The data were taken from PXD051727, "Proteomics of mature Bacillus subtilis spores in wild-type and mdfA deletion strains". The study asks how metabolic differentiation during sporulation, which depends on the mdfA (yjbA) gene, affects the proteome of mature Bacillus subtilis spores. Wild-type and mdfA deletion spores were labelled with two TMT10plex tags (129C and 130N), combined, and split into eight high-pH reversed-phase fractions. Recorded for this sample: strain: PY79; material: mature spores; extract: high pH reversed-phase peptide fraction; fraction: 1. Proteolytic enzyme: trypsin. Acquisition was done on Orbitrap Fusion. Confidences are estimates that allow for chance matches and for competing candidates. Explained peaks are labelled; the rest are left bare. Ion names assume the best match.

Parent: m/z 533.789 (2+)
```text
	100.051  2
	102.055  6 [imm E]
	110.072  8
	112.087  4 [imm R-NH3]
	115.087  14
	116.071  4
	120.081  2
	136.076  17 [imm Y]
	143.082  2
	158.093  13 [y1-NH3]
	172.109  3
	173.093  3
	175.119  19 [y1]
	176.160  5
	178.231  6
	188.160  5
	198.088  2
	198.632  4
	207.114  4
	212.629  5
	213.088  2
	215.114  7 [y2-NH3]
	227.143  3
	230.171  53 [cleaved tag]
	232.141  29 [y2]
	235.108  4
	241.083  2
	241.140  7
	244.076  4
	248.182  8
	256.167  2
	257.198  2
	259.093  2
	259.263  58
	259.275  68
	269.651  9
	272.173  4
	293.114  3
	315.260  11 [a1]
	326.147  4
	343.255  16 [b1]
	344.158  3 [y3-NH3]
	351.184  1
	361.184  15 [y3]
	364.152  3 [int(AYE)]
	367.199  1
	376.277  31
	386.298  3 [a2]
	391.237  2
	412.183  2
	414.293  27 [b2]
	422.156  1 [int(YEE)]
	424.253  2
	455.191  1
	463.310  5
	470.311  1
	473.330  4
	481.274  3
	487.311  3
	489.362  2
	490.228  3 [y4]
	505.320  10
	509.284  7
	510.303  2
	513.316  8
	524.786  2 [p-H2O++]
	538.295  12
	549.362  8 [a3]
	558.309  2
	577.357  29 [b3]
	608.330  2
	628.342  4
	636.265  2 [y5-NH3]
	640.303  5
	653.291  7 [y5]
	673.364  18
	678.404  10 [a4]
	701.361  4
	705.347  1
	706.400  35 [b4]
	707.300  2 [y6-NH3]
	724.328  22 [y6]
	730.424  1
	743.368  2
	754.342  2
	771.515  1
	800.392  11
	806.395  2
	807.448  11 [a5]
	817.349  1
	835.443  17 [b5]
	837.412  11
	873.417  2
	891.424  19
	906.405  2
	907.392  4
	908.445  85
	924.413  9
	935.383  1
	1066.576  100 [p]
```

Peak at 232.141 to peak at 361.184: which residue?
Spacing 129.043 -> glutamate (E), residue mass 129.043.

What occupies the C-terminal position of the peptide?
R, that is, arginine.

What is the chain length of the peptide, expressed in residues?
A total of 7 residues.

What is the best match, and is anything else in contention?
(tmt)-LAYEEGR, probability 99%
Likely interfering peptide: (tmt)-GHGGYVGDDQIPR, 3+, precursor 533.94. Ions: y2 272.17, b2 424.25, b3 481.27, y4 513.32, b4 538.30, y5 628.34, b5 701.36, y6 743.37, y7 800.39